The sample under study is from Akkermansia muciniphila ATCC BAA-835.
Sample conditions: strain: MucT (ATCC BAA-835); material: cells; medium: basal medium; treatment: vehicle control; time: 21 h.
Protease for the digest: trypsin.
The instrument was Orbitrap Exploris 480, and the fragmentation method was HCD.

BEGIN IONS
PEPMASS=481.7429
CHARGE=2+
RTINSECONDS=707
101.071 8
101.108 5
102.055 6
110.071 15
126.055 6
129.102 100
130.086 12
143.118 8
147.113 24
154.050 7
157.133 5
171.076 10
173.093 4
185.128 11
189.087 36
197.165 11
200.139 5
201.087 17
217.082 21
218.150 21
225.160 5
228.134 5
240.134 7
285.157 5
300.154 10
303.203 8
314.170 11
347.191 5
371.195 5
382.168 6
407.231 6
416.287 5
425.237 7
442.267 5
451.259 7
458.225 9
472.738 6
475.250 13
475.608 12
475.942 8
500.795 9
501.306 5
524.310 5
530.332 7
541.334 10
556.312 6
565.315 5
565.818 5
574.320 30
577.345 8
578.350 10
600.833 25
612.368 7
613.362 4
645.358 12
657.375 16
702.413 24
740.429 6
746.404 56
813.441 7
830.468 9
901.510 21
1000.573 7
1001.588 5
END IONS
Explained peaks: [(147.113, "y1"), (303.203, "y3"), (416.287, "y4"), (530.332, "y5"), (645.358, "y6"), (746.404, "y7"), (217.082, "b2"), (129.102, "y1-H2O"), (130.086, "y1-NH3"), (189.087, "a2"), (472.738, "parent-H2O^2"), (285.157, "internal-NLG"), (101.108, "Imm-K"), (102.055, "Imm-E")]
Proposed peptide: SETDNLGVK, confident, 99%
Explained intensity: 39%
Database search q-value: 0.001
Protein: TPR repeat-containing protein (Amuc_1776, B2UMN8)
Protein positions: 578-586
Measured neutral mass: 961.471 Da
Termini: one end was not made by the enzyme
Order taken from the database: S1-E2, G7-V8